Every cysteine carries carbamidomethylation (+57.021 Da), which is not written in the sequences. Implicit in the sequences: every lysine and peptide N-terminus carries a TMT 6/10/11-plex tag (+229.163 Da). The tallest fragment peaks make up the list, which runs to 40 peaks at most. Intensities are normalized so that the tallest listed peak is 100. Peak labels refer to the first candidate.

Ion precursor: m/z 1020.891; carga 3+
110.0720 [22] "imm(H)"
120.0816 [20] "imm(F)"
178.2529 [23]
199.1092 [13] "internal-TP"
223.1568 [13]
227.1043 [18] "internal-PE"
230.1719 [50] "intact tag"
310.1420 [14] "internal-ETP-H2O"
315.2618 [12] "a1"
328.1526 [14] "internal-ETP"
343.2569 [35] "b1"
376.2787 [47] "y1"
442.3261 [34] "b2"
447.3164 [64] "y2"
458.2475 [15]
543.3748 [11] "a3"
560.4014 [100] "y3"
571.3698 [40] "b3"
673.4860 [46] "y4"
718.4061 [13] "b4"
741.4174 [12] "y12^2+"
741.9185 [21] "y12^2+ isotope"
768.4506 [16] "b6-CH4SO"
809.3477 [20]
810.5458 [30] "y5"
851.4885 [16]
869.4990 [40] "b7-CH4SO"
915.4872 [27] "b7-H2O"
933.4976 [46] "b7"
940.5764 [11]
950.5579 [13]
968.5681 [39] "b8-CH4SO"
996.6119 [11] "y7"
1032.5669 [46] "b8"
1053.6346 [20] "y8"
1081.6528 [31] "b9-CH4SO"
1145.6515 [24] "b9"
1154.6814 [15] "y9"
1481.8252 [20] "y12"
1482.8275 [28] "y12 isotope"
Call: LVEM[Oxidation]GGTVIFGETPETTGGEHILAK
Estimated probability: 99%
Competing matches: nothing close
PTMs: oxidation on M4
Monoisotopic mass: 3059.6255 Da
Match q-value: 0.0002
From protein: Altronate dehydratase (Dhaf_4418, B8FVM1)
Position in protein: 172-196
Organism: Desulfitobacterium hafniense
Precursor neutral mass: 3059.651 Da
Order not shown by the fragments: G5-T7, F10-T13, P14-T16, G19-E20

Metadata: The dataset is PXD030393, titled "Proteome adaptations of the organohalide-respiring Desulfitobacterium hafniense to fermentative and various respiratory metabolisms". The material is from Desulfitobacterium hafniense DCB-2. The sample: strain: DCB-2; material: cells; extract: OFF-Gel peptide fraction; fraction: 02. For digestion, trypsin was used. Note that the data were acquired on Orbitrap Fusion Lumos with HCD fragmentation.